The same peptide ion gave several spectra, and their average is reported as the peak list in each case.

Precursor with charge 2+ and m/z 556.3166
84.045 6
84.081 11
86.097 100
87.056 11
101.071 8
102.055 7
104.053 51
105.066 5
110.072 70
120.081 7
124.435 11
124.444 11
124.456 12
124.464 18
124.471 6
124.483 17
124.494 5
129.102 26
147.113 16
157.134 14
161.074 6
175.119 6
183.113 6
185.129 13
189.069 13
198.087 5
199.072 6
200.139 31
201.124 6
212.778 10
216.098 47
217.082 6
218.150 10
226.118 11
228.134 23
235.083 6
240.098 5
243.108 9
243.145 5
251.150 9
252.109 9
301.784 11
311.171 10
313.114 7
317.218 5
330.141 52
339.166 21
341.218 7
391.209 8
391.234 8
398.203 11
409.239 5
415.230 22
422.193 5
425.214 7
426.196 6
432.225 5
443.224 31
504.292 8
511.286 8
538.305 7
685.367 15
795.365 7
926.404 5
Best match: LANKPGVHIY
ID confidence: high, 90%
Mods: none
Elemental formula: C52H82N14O13
Source protein: UDP-glucose 4-epimerase (galE, P09147)
Residues: 250-259
Order not shown by the fragments: L1-A2, N3-K4, P5-V7, I9-Y10
Fragment matches:
84.045 6 n/a
84.081 11 imm K-NH3
86.097 100 imm L/I
87.056 11 imm N
101.071 8 n/a
102.055 7 n/a
104.053 51 n/a
105.066 5 n/a
110.072 70 imm H
120.081 7 n/a
124.435 11 n/a
124.444 11 n/a
124.456 12 n/a
124.464 18 n/a
124.471 6 n/a
124.483 17 n/a
124.494 5 n/a
129.102 26 n/a
147.113 16 n/a
157.134 14 a2
161.074 6 n/a
175.119 6 n/a
183.113 6 n/a
185.129 13 b2
189.069 13 n/a
198.087 5 n/a
199.072 6 n/a
200.139 31 n/a
201.124 6 n/a
212.778 10 n/a
216.098 47 n/a
217.082 6 n/a
218.150 10 n/a
226.118 11 n/a
228.134 23 n/a
235.083 6 n/a
240.098 5 n/a
243.108 9 n/a
243.145 5 n/a
251.150 9 n/a
252.109 9 n/a
301.784 11 n/a
311.171 10 n/a
313.114 7 n/a
317.218 5 n/a
330.141 52 n/a
339.166 21 n/a
341.218 7 n/a
391.209 8 internal-PGVH
391.234 8 n/a
398.203 11 n/a
409.239 5 b8++
415.230 22 n/a
422.193 5 n/a
425.214 7 n/a
426.196 6 n/a
432.225 5 y3
443.224 31 n/a
504.292 8 internal-PGVHI
511.286 8 n/a
538.305 7 n/a
685.367 15 y6
795.365 7 n/a
926.404 5 n/a

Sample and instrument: Sample source (organism): Escherichia coli. Precursor fragmentation: HCD.